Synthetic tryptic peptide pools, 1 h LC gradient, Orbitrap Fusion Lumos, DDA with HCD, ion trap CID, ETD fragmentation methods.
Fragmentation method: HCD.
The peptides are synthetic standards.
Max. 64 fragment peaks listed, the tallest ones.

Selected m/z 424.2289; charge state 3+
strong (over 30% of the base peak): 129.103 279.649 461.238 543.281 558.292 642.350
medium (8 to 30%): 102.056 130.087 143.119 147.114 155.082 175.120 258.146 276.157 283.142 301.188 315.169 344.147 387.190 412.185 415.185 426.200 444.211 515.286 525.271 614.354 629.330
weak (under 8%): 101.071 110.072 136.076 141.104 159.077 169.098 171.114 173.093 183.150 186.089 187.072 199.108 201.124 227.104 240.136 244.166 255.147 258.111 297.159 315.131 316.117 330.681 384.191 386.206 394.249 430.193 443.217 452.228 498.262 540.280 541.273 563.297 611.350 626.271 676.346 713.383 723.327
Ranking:
#1 KADEVVAPGQEK, 0.99
Mass error: +6.6 ppm | Matched intensity: 83% | Bond coverage: 8 of 11 | Order not fixed by the main ion series: K1-D3, G9-Q10
Fragment matches:
| m/z | ion |
|---|---|
| 147.114 | y1+ |
| 276.157 | y2+ |
| 461.238 | y4+ |
| 558.292 | y5+ |
| 279.649 | y5++ |
| 629.330 | y6+ |
| 315.169 | b3+ |
| 444.211 | b4+ |
| 543.281 | b5+ |
| 642.350 | b6+ |
| 713.383 | b7+ |
| 498.262 | b10++ |
| 129.103 | y1-H2O+ |
| 130.087 | y1-NH3+ |
| 258.146 | y2-H2O+ |
| 386.206 | y3-H2O+ |
| 387.190 | y3-NH3+ |
| 540.280 | y5-H2O+ |
| 297.159 | b3-H2O+ |
| 426.200 | b4-H2O+ |
| 525.271 | b5-H2O+ |
| 515.286 | a5+ |
| 614.354 | a6+ |
| 141.104 | int(AP-CO) |
| 143.119 | int(VA-CO) |
| 155.082 | int(PG) |
| 159.077 | int(AD-CO) |
| 169.098 | int(AP) |
| 171.114 | int(VA) |
| 186.089 | int(GQ) |
| 187.072 | int(AD) |
| 258.111 | int(QE) |
| 283.142 | int(PGQ) |
| 315.131 | int(GQE) |
| 316.117 | int(ADE) |
| 344.147 | int(DEV) |
| 412.185 | int(PGQE) |
| 415.185 | int(ADEV) |
| 443.217 | int(DEVV) |
| 101.071 | Q immonium |
| 102.056 | E immonium |